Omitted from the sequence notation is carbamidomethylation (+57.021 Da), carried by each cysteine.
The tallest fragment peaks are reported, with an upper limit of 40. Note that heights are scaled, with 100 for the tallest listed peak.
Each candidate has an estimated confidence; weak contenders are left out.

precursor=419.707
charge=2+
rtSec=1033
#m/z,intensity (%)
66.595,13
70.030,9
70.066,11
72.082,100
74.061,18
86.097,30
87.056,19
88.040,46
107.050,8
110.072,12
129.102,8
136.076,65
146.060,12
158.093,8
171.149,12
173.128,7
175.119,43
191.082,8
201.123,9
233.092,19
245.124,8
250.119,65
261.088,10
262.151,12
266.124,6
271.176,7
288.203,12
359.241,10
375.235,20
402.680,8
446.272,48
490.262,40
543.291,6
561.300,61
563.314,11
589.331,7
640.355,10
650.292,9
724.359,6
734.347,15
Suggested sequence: NYDSALR
Chance of being right: 0.99
Monoisotopic mass: 837.3981 Da; Bond coverage: 6 of 6; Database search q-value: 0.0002; Source protein: Tetratricopeptide repeat protein (MXAN_5319, Q1D1K3); Organism: Myxococcus xanthus; Order not shown by the fragments: none
What each peak is: 86.097 = imm. L/I, 87.056 = a1, 88.040 = imm. D, 136.076 = imm. Y, 158.093 = y1-NH3, 175.119 = y1, 250.119 = a2, 261.088 = b2-NH3, 271.176 = y2-NH3, 288.203 = y2, 359.241 = y3, 446.272 = y4, 543.291 = y5-H2O, 561.300 = y5, 724.359 = y6

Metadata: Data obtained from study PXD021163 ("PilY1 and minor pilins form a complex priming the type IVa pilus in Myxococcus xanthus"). Organism: Myxococcus xanthus DK 1622. Experimental condition: strain: DK1622 derivative. Proteins were digested with trypsin. Instrument = Q Exactive.